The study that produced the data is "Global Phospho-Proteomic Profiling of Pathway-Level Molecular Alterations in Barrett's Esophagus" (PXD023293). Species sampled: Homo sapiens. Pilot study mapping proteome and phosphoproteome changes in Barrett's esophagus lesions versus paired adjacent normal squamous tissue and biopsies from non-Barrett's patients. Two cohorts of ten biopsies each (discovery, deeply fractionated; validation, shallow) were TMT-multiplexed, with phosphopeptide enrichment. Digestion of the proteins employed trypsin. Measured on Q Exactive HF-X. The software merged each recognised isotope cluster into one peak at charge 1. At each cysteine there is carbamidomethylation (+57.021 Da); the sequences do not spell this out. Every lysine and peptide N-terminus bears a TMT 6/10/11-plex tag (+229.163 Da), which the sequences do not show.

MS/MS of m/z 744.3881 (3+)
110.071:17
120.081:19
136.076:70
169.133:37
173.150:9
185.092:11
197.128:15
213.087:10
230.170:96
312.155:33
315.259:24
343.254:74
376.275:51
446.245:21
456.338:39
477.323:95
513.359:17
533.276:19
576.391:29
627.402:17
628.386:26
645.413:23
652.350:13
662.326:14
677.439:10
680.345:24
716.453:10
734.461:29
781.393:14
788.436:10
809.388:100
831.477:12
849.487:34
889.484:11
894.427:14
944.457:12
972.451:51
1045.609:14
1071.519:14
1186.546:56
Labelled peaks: {"y1+ +K": 376.28, "y2+ +T": 477.32, "y3+ +V": 576.39, "y4+ +T": 677.44, "y5+ +G": 734.46, "y6+ +D": 849.49, "y8+ +PV": 1045.61, "b2+ +TD": 446.25, "b3+ +S": 533.28, "b4+ +F": 680.35, "b5+ +E": 809.39, "b6+ +Y": 972.45, "b7+ +V": 1071.52, "b8+ +D": 1186.55, "y5-H2O+": 716.45, "y6-H2O+": 831.48, "a4+": 652.35, "a5+": 781.39, "a6+": 944.46, "internal-PV-CO": 169.13, "internal-DP-CO": 185.09, "internal-PV": 197.13, "internal-DP": 213.09, "internal-VDP": 312.16, "imm F": 120.08, "imm Y": 136.08, "cleaved tag": 230.17}
Suggested sequence: TDSFEYVDPVDGTVTK
Estimated probability: 0.99
Modifications: only the fixed ones
Calculated monoisotopic mass: 2230.1411 Da
Protein match: Phosphoglucomutase-like protein 5 (PGM5, Q15124)
Observed mass: 2230.142 Da
Order not fixed by the main ion series: T1-D2, P9-V10